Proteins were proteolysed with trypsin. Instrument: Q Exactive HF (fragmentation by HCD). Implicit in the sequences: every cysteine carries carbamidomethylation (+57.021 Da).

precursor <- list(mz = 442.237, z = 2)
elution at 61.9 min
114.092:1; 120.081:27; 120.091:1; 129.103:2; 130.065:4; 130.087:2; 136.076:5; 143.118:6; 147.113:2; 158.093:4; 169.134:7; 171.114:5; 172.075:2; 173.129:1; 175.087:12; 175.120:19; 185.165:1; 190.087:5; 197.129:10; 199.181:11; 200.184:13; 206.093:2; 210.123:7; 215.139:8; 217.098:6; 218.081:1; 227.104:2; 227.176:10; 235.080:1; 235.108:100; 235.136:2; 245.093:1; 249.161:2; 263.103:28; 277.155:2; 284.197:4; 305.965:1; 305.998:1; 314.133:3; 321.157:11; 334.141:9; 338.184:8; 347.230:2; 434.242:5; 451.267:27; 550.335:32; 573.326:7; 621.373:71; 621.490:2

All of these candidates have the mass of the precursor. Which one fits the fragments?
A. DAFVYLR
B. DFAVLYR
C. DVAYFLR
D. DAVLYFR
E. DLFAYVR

Candidate B.

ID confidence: very likely
Other possibilities: DFAVIYR - long shot
Peak identities (best match):
- 120.081: immonium F
- 136.076: immonium Y
- 143.118: AV-CO internal
- 158.093: y1-NH3
- 171.114: AV internal
- 175.120: y1
- 235.108: a2
- 245.093: b2-H2O
- 249.161: LY-CO internal
- 263.103: b2
- 277.155: LY internal
- 284.197: AVL internal
- 321.157: y2-NH3
- 334.141: b3
- 338.184: y2
- 434.242: y3-NH3
- 451.267: y3
- 550.335: y4
- 621.373: y5